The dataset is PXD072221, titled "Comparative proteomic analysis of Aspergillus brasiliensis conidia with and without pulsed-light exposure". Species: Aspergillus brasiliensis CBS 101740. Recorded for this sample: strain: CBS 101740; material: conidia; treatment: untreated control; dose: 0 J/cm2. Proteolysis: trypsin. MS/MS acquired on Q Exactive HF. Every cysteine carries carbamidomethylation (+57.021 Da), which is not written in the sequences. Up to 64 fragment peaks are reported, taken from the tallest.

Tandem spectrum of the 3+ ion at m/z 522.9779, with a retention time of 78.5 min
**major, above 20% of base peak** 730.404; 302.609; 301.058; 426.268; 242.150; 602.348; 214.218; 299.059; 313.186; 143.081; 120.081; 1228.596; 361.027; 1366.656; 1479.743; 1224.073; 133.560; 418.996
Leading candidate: AAVALLQAVGAGADLVK (90%)
Molecular formula: C70H123N19O21
Precursor error: -1.4 ppm
Intensity explained: 41%
Source protein: Large ribosomal subunit protein uL4 (ASPBRDRAFT_45745, A0A1L9UCZ0)
Organism: Aspergillus brasiliensis
Ions assigned: 143.08: b2; 242.15: b3; 313.19: b4; 426.27: b5; 602.35: y6; 730.40: y8